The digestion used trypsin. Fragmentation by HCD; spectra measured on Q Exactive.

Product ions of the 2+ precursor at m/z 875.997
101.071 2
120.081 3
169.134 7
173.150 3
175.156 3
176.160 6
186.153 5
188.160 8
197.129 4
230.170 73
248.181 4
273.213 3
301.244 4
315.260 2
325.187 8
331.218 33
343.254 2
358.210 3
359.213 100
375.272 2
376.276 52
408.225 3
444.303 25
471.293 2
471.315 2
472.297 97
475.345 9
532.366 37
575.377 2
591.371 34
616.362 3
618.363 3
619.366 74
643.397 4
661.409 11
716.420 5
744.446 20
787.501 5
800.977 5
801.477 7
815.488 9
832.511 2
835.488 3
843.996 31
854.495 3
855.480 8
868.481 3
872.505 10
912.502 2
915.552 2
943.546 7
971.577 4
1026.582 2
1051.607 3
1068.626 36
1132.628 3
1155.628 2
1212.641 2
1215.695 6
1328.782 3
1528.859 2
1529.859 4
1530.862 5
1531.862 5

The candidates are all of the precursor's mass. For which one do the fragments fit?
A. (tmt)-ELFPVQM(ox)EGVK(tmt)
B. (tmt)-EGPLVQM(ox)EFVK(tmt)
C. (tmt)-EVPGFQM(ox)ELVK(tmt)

(tmt)-ELFPVQM(ox)EGVK(tmt), option A.

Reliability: 99%
Interpreted peaks:
ion	m/z
y1	376.28
y2	475.35
y3	532.37
y4	661.41
y8	1132.63
b1	359.21
b2	472.30
b3	619.37
b4	716.42
b5	815.49
b6	943.55
y4-H2O	643.40
y5-CH4SO	744.45
y6-CH4SO	872.51
y7-CH4SO	971.58
y8-CH4SO	1068.63
y9-CH4SO	1215.70
y10-CH4SO	1328.78
b7-CH4SO	1026.58
b8-CH4SO	1155.63
b9-CH4SO	1212.64
a1	331.22
a2	444.30
a3	591.37
a6	915.55
prec-CH4SO 2+	844.00
int PV-CO	169.13
int PV	197.13
int PVQ	325.19
int LFP	358.21
Q immonium	101.07
F immonium	120.08
tag ion	230.17